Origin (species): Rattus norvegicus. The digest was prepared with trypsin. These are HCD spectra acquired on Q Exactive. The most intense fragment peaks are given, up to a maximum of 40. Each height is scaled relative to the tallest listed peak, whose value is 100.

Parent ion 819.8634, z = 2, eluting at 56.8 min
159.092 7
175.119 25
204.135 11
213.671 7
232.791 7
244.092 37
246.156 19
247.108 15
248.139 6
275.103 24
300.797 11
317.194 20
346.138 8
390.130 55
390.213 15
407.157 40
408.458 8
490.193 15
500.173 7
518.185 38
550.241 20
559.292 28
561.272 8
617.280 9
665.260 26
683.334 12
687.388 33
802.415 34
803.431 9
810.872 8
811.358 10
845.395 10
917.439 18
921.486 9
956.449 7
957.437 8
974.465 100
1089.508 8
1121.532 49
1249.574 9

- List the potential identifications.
  - [Gln->pyro-Glu]-QYDQFGDDKNQAAR, probability 0.99

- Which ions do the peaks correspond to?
  175.119 → y1
246.156 → y2
317.194 → y3
559.292 → y5
687.388 → y6
802.415 → y7
917.439 → y8
974.465 → y9
1121.532 → y10
561.272 → y10(2+)
1249.574 → y11
275.103 → b2
390.130 → b3
518.185 → b4
665.260 → b5
956.449 → y9-18
957.437 → y9-17
500.173 → b4-18
247.108 → a2
490.193 → a4
811.358 → precursor-17(2+)
244.092 → internal DQ
407.157 → internal YDQ

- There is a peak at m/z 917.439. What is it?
  The signal at m/z 917.439 corresponds to y8, namely the last 8 residues (DDKNQAAR), charge 1+.

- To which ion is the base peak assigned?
  The peak at m/z 974.465 belongs to y9, i.e. the last 9 residues (GDDKNQAAR), charge 1+.